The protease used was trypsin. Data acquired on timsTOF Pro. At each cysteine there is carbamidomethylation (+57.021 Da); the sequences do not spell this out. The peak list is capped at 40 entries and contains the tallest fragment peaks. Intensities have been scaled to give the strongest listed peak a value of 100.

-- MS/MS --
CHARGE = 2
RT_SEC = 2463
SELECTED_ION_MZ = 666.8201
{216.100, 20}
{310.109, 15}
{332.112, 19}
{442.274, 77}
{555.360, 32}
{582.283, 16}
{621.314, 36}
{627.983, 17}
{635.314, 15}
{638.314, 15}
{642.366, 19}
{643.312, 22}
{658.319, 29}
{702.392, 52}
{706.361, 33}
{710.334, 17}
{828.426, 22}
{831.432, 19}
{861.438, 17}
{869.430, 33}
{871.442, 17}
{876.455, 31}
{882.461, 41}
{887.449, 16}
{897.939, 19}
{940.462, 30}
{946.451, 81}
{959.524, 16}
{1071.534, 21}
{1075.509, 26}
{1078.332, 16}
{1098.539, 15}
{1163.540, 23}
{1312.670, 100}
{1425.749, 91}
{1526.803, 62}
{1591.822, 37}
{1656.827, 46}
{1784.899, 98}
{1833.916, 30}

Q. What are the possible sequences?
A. GLSEDEM(ox)LPVAR - very high, 99%

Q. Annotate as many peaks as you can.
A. y4 at 442.274 | y5 +L at 555.360 | y6 +M(ox) at 702.392 | y7 +E at 831.432 | y8 +D at 946.451 | y9 +E at 1075.509 | y11++ +LS at 638.314 | y8-CH4SO at 882.461 | y10-CH4SO at 1098.539 | prec-NH3++ at 658.319
Probable co-eluting peptide: TNEETIATTVAYANAM(ox)RK/3 at m/z 667.33, with y6 at 706.361 | y7 at 869.430 | y8 at 940.462 | y13 at 1425.749